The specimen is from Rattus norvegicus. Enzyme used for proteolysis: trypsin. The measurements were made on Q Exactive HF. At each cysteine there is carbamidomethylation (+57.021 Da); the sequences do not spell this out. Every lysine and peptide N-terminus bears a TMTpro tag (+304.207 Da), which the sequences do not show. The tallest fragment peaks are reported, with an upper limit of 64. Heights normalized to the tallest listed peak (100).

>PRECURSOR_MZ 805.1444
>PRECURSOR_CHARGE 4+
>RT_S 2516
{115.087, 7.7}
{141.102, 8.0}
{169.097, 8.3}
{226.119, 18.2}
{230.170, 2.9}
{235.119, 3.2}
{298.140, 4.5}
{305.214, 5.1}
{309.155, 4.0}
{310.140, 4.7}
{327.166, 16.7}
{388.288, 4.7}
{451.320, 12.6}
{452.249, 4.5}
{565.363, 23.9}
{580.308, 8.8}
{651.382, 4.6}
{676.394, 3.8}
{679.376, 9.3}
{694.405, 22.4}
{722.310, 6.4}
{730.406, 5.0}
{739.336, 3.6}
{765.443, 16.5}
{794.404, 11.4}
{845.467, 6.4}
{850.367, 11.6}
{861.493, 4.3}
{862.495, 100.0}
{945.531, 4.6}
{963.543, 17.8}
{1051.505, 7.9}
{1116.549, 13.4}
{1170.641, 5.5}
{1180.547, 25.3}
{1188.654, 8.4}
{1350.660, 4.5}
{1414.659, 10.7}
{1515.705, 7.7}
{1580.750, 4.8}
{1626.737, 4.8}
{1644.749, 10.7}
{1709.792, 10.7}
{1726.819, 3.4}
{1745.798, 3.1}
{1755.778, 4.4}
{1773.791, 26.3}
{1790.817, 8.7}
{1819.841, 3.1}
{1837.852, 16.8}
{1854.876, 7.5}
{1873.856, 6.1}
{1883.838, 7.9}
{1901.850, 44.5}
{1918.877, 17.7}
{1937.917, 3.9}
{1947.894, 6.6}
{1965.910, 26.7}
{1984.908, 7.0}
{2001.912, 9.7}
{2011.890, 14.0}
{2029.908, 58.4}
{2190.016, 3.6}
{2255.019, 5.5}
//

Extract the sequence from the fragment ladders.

With m/z 805.1444 and charge 4+, the precursor has a neutral mass of 3216.548 Da.

y ladder from the C-terminus, baseline water + proton = 19.018:
y1 451.320: +432.302 = K(+304.21)
y2 565.363: +114.043 = N
y3 694.405: +129.042 = E
y4 765.443: +71.038 = A
y5 862.495: +97.052 = P
y6 963.543: +101.048 = T
y8 1188.654: +225.111 = a gap consistent with P + Q
What remains between the final y ion and the whole peptide (MH+)? 2028.90 = unidentified residues

Beginning at a proton (1.007), read the b ions from the N-terminus:
b1 452.249: +451.242 = M(+15.99) with the terminal +304.21
b2 580.308: +128.059 = Q
b3 679.376: +99.068 = V
b4 794.404: +115.028 = D
b6 1051.505: +257.101 = a gap consistent with A + W, or C(+57.02) + P, or E + Q
b7 1180.547: +129.042 = E
b9 1414.659: +234.112 = a gap consistent with A + Y, or F + S, or H + P
b10 1515.705: +101.046 = T
b11 1644.749: +129.044 = E
b12 1773.791: +129.042 = E
b13 1901.850: +128.059 = Q
b14 2029.908: +128.058 = Q
b16 2255.019: +225.111 = a gap consistent with P + Q

So far the sequence reads M[Oxidation]QVD<gap 257.101>E<gap 234.112>TEEQQ<gap 225.111>TPAENK, with masses in place of the unread parts.

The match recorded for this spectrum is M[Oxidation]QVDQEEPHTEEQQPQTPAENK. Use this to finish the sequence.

QE weighs 257.101, for the gap of 257.101.
PH weighs 234.112, for the gap of 234.112.
PQ weighs 225.111, for the gap of 225.111.
The peptide's calculated mass is 3216.549 Da.

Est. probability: 99%
Peaks accounted for: 141.102 PA-CO internal; 169.097 PA internal; 226.119 QP internal; 235.119 PH internal; 298.140 PAE internal; 305.214 cleaved tag; 309.155 PQT-H2O internal; 327.166 PQT internal; 451.320 y1; 452.249 b1; 565.363 y2; 580.308 b2; 651.382 a3; 676.394 y3-H2O; 679.376 b3; 694.405 y3; 722.310 PHTEEQ internal; 730.406 b4-CH4SO; 765.443 y4; 794.404 b4; 845.467 y5-NH3; 862.495 y5; 945.531 y6-H2O; 963.543 y6; 1051.505 b6; 1116.549 b7-CH4SO; 1170.641 y8-H2O; 1180.547 b7; 1188.654 y8; 1350.660 b9-CH4SO; 1414.659 b9; 1515.705 b10; 1580.750 b11-CH4SO; 1626.737 b11-H2O; 1644.749 b11; 1709.792 b12-CH4SO; 1745.798 a12; 1755.778 b12-H2O; 1773.791 b12; 1837.852 b13-CH4SO; 1873.856 a13; 1883.838 b13-H2O; 1901.850 b13; 1965.910 b14-CH4SO; 2001.912 a14; 2011.890 b14-H2O; 2029.908 b14; 2255.019 b16